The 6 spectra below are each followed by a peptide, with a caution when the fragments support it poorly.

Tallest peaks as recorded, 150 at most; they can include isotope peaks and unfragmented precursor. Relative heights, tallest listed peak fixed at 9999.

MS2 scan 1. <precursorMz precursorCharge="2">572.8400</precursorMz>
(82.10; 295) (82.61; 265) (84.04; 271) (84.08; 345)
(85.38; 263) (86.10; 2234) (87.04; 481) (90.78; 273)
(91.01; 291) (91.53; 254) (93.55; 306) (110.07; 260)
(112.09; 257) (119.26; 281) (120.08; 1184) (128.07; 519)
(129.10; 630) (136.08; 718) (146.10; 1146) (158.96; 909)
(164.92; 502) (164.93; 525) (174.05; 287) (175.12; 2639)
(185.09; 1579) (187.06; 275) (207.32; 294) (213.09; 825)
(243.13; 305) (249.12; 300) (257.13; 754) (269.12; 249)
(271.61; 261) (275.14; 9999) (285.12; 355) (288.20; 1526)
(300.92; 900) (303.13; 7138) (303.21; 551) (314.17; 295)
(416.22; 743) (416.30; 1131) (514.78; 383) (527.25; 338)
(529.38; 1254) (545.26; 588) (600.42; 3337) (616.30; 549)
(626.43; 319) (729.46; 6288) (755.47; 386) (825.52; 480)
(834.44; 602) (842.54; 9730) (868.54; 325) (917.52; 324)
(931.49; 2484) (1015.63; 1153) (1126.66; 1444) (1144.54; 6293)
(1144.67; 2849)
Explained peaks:
84.04	imm. E-H2O
84.08	imm. K-NH3
86.10	imm. L/I
112.09	imm. R-NH3
120.08	imm. F
128.07	a1
175.12	y1
243.13	int LE
275.14	a2
285.12	b2-H2O
303.13	b2
303.21	y2
314.17	int LEA
416.22	b3
416.30	y3
527.25	b4-H2O
529.38	y4
545.26	b4
600.42	y5
616.30	b5
729.46	y6
825.52	y7-NH3
842.54	y7
1144.67	precursor
Putative peptide: [Delta:H(2)C(2)]-EFLEAILKR
P(correct): 0.70
Runners-up: other (0.30)

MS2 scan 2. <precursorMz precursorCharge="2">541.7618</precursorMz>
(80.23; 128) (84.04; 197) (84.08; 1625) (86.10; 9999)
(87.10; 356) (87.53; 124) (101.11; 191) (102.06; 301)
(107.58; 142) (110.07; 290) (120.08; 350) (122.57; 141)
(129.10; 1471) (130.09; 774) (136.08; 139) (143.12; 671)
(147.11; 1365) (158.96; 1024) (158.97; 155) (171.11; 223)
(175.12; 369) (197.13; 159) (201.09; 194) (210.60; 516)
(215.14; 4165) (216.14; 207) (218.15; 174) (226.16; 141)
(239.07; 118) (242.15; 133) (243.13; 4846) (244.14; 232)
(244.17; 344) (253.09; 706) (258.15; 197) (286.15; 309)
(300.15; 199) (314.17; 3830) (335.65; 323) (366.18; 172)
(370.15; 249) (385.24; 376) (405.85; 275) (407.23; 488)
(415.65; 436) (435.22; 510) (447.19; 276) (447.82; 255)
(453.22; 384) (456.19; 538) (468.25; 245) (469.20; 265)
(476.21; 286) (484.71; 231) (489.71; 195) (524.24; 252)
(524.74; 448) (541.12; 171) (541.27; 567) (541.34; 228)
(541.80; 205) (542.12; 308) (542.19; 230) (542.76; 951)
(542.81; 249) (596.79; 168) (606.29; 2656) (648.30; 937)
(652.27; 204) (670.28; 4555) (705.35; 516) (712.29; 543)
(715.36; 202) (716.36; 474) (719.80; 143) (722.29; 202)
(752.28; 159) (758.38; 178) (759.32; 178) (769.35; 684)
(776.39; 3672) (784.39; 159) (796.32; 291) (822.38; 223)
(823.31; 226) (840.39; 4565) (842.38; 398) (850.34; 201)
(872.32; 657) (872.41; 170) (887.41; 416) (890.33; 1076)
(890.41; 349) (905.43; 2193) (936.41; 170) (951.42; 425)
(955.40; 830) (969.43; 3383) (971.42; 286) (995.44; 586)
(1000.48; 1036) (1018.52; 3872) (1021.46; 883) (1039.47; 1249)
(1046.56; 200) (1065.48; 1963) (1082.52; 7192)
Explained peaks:
84.04	imm. E-H2O
84.08	imm. K-NH3
86.10	imm. L/I
87.10	imm. L/I 13C
101.11	imm. K
102.06	imm. E
129.10	y1-H2O
130.09	y1-NH3
143.12	int AV-CO
147.11	y1
171.11	int AV
197.13	int VP
201.09	int EA
215.14	a2
216.14	a2 13C
243.13	b2
244.14	b2 13C
300.15	int EAV
314.17	b3
335.65	y5++
476.21	y8-H2O++
606.29	y5-CH4SO
652.27	y5-H2O
670.28	y5
705.35	y6-CH4SO
769.35	y6
776.39	y7-CH4SO
822.38	y7-H2O
840.39	y7
872.41	b8-CH4SO
905.43	y8-CH4SO
936.41	b8
951.42	y8-H2O
969.43	y8
1082.52	precursor
Putative peptide: IEAVPQM[Oxidation]EK and a sodium ion in place of a proton (+21.982 Da), position not fixed by the fragments
P(correct): 0.85
Runners-up: other (0.15)

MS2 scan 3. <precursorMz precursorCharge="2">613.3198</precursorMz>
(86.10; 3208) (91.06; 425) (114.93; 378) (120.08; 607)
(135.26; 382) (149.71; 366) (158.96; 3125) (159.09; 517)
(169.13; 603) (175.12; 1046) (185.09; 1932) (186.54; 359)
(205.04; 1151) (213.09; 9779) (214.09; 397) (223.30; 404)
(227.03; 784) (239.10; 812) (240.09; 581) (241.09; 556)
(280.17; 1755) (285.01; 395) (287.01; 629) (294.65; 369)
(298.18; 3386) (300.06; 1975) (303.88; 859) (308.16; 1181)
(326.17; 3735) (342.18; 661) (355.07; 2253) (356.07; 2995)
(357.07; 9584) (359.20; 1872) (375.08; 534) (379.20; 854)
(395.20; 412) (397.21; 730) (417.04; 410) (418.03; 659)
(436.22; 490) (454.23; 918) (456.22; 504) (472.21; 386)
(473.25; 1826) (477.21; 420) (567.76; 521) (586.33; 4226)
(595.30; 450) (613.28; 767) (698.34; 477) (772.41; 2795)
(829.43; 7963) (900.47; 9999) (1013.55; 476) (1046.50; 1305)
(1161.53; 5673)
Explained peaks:
86.10	imm. L/I
159.09	imm. W
175.12	y1
185.09	a2
213.09	b2
214.09	b2 13C
298.18	a3
308.16	b3-H2O
326.17	b3
342.18	y3-NH3
359.20	y3
379.20	b4-H2O
397.21	b4
436.22	b5-H2O
454.23	b5
456.22	y4-NH3
473.25	y4
586.33	y5
772.41	y6
829.43	y7
900.47	y8
1013.55	y9
Putative peptide: [Delta:H(2)C(2)]-EGIAGWLNPSR
P(correct): 0.85
Runners-up: other (0.15)

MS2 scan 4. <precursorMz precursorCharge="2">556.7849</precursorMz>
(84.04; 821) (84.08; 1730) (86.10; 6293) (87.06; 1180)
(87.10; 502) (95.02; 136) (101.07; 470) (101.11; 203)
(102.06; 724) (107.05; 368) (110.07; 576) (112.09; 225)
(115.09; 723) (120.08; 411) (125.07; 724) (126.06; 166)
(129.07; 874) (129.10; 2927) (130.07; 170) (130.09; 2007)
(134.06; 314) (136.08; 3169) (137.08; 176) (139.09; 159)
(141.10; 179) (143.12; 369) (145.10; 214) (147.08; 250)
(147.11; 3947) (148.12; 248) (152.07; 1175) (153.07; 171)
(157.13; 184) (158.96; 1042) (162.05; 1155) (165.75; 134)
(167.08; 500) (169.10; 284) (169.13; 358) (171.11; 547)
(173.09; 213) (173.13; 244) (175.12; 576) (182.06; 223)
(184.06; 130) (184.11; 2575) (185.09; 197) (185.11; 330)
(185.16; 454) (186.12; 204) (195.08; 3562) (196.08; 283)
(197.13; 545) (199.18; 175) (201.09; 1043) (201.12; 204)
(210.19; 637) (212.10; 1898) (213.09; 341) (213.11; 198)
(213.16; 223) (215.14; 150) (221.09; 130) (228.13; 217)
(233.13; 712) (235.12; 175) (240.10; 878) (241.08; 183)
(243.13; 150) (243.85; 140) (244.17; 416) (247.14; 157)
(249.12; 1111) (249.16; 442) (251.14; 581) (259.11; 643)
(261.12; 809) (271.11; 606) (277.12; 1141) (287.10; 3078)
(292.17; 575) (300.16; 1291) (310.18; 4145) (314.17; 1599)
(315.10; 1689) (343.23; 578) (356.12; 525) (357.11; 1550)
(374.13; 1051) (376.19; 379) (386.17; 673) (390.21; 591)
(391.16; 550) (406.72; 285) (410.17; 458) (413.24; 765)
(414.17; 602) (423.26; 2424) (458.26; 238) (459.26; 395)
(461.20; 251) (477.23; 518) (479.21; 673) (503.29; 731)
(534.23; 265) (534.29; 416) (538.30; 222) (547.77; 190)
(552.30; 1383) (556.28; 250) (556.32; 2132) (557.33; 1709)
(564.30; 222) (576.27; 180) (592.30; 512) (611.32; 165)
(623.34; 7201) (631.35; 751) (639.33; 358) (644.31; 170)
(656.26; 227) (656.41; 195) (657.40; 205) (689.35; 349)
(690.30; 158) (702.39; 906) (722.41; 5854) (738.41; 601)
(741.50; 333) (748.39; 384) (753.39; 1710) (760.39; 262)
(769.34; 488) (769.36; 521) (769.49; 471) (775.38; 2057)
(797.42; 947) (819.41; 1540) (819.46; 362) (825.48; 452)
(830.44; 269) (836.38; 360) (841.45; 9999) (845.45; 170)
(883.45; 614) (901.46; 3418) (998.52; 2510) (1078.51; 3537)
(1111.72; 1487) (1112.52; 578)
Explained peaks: no ion series assigned
Putative peptide: unassigned

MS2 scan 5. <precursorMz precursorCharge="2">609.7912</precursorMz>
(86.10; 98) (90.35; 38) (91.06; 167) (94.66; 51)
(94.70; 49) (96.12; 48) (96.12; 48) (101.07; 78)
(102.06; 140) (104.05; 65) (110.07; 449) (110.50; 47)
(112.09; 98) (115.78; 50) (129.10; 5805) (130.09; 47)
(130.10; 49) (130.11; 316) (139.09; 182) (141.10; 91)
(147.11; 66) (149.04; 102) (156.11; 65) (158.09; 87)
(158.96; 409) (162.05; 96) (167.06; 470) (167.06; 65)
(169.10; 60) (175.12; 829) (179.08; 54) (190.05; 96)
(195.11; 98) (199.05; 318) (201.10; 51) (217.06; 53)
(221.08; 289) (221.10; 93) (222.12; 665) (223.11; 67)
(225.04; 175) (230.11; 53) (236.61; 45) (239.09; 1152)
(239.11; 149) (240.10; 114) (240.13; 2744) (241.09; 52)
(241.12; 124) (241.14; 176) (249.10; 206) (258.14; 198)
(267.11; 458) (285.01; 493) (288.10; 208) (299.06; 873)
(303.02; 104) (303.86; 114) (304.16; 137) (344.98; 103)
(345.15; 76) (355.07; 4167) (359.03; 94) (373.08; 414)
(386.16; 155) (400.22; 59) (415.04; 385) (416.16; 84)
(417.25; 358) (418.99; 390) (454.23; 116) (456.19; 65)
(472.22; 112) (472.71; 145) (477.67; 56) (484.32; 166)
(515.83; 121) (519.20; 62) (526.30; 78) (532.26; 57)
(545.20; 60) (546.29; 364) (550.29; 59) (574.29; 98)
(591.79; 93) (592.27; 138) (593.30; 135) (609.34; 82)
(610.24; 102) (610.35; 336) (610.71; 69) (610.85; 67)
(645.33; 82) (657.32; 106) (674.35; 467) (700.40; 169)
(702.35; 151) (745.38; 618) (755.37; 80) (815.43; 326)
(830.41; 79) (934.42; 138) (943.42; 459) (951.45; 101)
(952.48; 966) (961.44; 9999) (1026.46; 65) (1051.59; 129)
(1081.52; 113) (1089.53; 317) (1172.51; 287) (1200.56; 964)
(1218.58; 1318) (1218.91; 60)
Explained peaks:
86.10	imm. L/I
102.06	imm. E
110.07	imm. H
112.09	imm. R-NH3
158.09	y1-NH3
175.12	y1
239.11	a2
249.10	b2-H2O
267.11	b2
386.16	b3-H2O
484.32	y4
519.20	b4
532.26	y9-H2O++
700.40	y6
815.43	y7
952.48	y8
1026.46	b9-H2O
1081.52	y9
1218.58	precursor
Putative peptide: HEHDSEPVLR
P(correct): 0.85
Runners-up: other (0.15)

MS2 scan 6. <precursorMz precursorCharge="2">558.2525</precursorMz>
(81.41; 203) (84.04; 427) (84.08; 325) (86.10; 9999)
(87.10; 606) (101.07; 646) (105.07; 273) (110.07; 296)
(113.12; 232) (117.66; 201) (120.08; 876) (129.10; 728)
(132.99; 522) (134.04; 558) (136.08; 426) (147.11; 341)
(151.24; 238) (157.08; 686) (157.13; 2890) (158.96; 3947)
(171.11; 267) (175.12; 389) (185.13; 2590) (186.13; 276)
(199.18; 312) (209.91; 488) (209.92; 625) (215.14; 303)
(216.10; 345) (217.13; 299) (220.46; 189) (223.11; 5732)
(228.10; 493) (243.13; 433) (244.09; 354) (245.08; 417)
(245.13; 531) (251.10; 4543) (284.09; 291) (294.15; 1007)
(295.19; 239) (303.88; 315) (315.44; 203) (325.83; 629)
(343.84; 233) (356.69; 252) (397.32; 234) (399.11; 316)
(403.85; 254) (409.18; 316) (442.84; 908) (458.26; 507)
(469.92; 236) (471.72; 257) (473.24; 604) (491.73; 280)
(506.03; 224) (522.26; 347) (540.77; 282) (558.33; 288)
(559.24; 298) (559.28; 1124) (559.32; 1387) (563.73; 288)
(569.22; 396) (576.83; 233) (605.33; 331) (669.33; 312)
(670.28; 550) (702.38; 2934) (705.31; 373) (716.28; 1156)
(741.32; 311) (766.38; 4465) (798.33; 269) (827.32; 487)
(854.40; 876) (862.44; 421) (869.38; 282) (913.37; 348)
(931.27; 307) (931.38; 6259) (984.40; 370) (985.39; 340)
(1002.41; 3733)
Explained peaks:
84.04	imm. Q-NH3
86.10	imm. L/I
87.10	imm. L/I 13C
101.07	imm. Q
120.08	imm. F
134.04	y1
157.13	a2
171.11	int GL
185.13	b2
186.13	b2 13C
216.10	int SQ
244.09	y2-H2O
245.08	y2-NH3
399.11	y3
569.22	y5
716.28	y6
827.32	y7-NH3
854.40	b8
913.37	y8-H2O
931.38	y8
984.40	y9-H2O
985.39	y9-NH3
1002.41	y9
Putative peptide: IASQFGLDQD and a sodium ion in place of a proton (+21.982 Da), position not fixed by the fragments
P(correct): 0.90

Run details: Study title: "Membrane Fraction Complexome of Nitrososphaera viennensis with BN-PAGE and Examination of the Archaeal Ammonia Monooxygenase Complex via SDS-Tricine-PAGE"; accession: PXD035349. organism=Nitrososphaera viennensis EN76. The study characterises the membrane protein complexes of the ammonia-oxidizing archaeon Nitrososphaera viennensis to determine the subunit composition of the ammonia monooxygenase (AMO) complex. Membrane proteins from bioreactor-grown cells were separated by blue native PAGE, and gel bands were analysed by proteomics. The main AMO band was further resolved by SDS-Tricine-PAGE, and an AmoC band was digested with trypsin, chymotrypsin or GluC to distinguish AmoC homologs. Digestion: trypsin. MS used: Q Exactive HF. Multiply charged fragments may be listed at their singly charged m/z, since the data were charge-deconvoluted.